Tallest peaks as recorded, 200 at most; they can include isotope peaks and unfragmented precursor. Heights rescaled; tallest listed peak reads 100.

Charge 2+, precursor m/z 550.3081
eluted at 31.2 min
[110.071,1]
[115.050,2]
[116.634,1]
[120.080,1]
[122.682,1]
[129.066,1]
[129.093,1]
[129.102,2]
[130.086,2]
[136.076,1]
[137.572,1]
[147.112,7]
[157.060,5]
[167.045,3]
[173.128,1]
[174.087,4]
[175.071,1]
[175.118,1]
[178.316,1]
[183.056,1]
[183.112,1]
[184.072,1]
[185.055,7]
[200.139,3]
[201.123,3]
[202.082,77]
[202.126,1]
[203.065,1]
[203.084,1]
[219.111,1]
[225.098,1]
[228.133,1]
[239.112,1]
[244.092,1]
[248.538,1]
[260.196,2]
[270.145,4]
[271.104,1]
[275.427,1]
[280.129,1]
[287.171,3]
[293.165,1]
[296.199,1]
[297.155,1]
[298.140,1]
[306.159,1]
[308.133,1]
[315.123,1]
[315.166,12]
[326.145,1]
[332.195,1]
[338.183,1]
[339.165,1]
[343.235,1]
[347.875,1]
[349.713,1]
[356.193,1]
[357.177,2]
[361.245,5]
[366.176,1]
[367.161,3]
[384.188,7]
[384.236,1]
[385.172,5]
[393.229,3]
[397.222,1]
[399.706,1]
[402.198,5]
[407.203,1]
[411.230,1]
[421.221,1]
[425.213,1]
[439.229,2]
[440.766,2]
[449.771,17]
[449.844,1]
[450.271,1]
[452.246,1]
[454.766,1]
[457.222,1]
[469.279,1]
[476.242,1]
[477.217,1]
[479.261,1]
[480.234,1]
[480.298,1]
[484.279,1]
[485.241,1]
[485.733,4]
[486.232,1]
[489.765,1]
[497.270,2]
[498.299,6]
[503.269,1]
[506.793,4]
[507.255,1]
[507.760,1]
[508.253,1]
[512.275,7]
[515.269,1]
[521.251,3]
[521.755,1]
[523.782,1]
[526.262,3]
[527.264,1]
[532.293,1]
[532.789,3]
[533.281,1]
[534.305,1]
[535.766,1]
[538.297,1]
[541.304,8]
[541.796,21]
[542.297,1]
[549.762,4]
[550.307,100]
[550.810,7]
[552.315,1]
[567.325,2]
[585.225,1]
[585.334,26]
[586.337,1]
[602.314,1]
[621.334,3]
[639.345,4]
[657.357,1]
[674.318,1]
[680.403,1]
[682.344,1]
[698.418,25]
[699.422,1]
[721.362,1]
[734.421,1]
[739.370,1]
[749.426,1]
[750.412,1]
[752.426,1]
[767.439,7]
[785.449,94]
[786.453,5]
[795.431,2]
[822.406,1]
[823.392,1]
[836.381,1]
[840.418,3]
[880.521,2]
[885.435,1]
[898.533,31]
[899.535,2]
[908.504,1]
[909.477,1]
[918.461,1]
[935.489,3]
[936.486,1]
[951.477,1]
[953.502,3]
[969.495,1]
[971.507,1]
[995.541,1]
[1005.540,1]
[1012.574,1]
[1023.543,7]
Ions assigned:
ion	m/z
y1	147.112
y2	260.196
y3	361.245
y4	498.299
y5	585.334
y6	698.418
y6²⁺	349.713
y7	785.449
y7²⁺	393.229
y8	898.533
y8²⁺	449.771
y9	1012.574
y9²⁺	506.793
b2	202.082
b3	315.166
b4	402.198
b6	602.314
b7	739.370
b8	840.418
b9	953.502
y1-H2O	129.102
y1-NH3	130.086
y3-H2O	343.235
y5-H2O	567.325
y6-H2O	680.403
y7-H2O	767.439
y8-H2O	880.521
y8-H2O²⁺	440.766
b2-H2O	184.072
b2-NH3	185.055
b3-H2O	297.155
b3-NH3	298.140
b4-H2O	384.188
b4-NH3	385.172
b5-H2O	497.270
b7-H2O	721.362
b8-H2O	822.406
b8-NH3	823.392
b9-H2O	935.489
a2	174.087
a3	287.171
p-H2O²⁺	541.304
p-NH3²⁺	541.796
p²⁺	550.307
IS-CO internal	173.128
IS-H2O internal	183.112
NI-CO internal	200.139
IS internal	201.123
SH internal	225.098
NI internal	228.133
HT internal	239.112
SHT-H2O internal	308.133
SHT internal	326.145
ISH internal	338.183
SISH internal	425.213
ISHT internal	439.229
immonium H	110.071
IS internal+i	202.126
b2+i	203.084
y8²⁺+i	450.271
p-NH3²⁺+i	542.297
p²⁺+i	550.810
y5+i	586.337
y6+i	699.422
y7+i	786.453
y8+i	899.535
b9-H2O+i	936.486
Sequences that fit:
#1 SNISISHTLK - 0.99
PTMs: none | Molecular formula: C47H82N14O16 | Precursor error: -1.5 ppm | Explained intensity: 84% | Measured neutral mass: 1098.602 Da | Order not shown by the fragments: none

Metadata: Organisms in this study: Yarrowia lipolytica and Rhodotorula toruloides. Recorded for this sample: strain: IFO0880; material: cells; method: label-free data-dependent acquisition, Orbitrap Fusion Lumos. Protease: trypsin. The technique used to fragment the peptides was HCD.